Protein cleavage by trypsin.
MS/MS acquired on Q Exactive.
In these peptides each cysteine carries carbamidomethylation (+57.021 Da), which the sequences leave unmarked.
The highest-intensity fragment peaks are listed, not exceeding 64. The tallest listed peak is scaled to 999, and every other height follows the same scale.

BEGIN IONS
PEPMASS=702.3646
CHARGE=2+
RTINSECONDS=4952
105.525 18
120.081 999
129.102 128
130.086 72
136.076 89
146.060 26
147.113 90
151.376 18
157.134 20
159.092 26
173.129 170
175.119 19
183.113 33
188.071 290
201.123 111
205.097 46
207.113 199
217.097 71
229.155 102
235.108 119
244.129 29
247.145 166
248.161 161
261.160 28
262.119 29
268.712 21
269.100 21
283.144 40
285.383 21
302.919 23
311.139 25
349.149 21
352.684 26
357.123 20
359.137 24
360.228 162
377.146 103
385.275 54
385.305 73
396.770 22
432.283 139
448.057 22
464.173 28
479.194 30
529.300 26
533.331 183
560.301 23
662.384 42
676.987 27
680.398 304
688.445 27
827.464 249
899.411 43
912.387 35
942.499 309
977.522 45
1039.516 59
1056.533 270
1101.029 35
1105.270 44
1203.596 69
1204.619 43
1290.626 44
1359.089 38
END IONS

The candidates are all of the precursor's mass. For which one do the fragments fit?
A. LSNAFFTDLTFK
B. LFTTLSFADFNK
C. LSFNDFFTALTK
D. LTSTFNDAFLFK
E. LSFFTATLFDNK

C: LSFNDFFTALTK.

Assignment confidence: very strong
Assignments: y1 = 147.113, y2 = 248.161, y4 = 432.283, y5 = 533.331, y6 = 680.398, y7 = 827.464, y8 = 942.499, y9 = 1056.533, y10 = 1203.596, y11 = 1290.626, b2 = 201.123, y1-H2O = 129.102, y1-NH3 = 130.086, y6-H2O = 662.384, y9-NH3 = 1039.516, b2-H2O = 183.113, a2 = 173.129, int SF-CO = 207.113, int SF-H2O = 217.097, int SF = 235.108, int FN = 262.119, int SFN = 349.149, int FND = 377.146, imm(F) = 120.081